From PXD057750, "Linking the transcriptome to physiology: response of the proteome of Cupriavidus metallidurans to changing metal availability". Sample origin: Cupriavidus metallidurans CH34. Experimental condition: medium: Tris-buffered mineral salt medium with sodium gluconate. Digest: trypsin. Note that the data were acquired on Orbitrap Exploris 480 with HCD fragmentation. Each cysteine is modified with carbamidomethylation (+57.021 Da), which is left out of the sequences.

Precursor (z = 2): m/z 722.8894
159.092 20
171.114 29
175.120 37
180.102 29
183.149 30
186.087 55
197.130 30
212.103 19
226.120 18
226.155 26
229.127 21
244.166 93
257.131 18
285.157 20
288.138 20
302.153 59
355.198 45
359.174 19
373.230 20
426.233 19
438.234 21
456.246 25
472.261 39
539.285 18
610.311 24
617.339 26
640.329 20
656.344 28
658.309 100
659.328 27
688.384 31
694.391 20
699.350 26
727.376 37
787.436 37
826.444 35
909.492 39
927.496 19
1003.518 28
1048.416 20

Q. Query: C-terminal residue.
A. That is proline (P).

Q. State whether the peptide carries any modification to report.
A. No modification to report.

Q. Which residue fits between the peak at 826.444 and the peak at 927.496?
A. Here the gap is 101.052, a match for threonine (T) with its residue mass of 101.048.

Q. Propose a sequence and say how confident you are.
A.
1) LGMVAPSAVTTTSLP (very strong)

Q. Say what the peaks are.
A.
171.114  b2
288.138  internal-GMV
302.153  b3
355.198  internal-VAPS
359.174  internal-GMVA
456.246  internal-PSAVT
472.261  b5
656.344  b7
727.376  b8
826.444  b9
909.492  b10-18
927.496  b10

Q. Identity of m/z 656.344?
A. The signal at m/z 656.344 is annotated b7: the first 7 residues (LGMVAPS), charge 1+.